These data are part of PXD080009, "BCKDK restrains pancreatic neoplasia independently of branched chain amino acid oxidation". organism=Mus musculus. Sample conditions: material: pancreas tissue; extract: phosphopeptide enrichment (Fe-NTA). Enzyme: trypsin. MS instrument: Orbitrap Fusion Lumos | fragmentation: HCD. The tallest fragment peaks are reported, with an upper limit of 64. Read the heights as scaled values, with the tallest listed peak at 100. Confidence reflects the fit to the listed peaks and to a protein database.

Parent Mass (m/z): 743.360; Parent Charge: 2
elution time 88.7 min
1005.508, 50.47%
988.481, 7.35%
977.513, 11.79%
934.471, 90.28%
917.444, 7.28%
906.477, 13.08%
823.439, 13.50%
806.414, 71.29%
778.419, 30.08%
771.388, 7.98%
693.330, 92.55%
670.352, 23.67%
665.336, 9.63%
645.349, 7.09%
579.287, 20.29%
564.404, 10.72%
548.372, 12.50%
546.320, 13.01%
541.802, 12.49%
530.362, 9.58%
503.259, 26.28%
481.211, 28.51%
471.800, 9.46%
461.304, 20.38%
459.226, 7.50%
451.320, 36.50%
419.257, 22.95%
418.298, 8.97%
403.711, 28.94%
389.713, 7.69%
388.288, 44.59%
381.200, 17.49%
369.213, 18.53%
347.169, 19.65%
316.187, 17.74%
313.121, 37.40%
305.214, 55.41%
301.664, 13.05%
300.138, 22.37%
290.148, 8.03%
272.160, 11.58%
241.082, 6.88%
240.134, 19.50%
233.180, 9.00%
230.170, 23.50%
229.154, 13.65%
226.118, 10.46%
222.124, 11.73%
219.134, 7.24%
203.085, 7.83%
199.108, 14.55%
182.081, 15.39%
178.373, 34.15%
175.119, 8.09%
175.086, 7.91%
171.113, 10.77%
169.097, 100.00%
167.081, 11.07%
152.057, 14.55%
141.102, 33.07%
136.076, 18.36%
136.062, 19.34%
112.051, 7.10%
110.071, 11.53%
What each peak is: 182.081 y1, 313.121 y2, 481.211 y4, 419.257 b1, 579.287 b2, 693.330 b3, 806.414 b4, 934.471 b5, 1005.508 b6, 917.444 b5-NH3, 988.481 b6-NH3, 665.336 a3, 778.419 a4, 906.477 a5, 977.513 a6, 240.134 internal-APA, 300.138 internal-PAM, 136.076 immonium Y, 305.214 whole tag
What it could be:
1) [TMTpro]-NC[Carbamidomethyl]NIQAPAMY: 0.99
PTMs: a TMTpro tag on the N-terminus and carbamidomethylation on C2; Elemental formula: C57[13C]7H101N15[15N]2O19S2; Bonds covered: 8 of 9; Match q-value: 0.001; Organism: Mus musculus; Precursor neutral mass: 1484.705 Da; Order not fixed by the main ion series: P7-A8